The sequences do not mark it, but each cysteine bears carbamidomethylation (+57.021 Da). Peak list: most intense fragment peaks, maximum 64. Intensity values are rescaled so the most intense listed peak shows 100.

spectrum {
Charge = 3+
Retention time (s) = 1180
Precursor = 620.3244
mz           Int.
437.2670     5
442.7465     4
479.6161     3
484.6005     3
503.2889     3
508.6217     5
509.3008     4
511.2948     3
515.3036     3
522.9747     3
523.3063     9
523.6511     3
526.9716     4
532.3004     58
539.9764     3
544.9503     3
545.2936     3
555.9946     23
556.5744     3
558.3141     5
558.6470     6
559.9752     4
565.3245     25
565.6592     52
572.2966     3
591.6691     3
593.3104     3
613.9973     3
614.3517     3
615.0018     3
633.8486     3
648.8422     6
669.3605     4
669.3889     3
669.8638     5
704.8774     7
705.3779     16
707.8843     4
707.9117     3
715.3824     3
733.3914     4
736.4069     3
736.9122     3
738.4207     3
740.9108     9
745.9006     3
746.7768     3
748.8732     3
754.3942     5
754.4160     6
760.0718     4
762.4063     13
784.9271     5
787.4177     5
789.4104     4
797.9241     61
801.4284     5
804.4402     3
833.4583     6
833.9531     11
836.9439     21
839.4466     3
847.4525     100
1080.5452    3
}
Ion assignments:
mz,ion
515.3036,b5
648.8422,b12++
705.3779,b13++
736.9122,y14++
762.4063,b15++
787.4177,y8
789.4104,b16-NH3++
797.9241,b16++
801.4284,y15++
836.9439,y16++
847.4525,b17++
Peptide call: SVAEKTKEQASHLGGAVF
Reliability: 99%
Elemental formula: C81H131N23O27
Precursor error: -3.8 ppm
Bond coverage: 10 of 17
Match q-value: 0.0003
Taxon: Homo sapiens
Observed mass: 1857.951 Da
Termini: one end was not made by the enzyme

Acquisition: The sample under study is from Homo sapiens. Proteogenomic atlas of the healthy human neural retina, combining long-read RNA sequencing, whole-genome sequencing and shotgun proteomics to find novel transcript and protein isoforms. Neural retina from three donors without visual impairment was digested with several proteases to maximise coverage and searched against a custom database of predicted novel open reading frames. Digestion protease: chymotrypsin. Spectra were acquired on timsTOF Pro 2.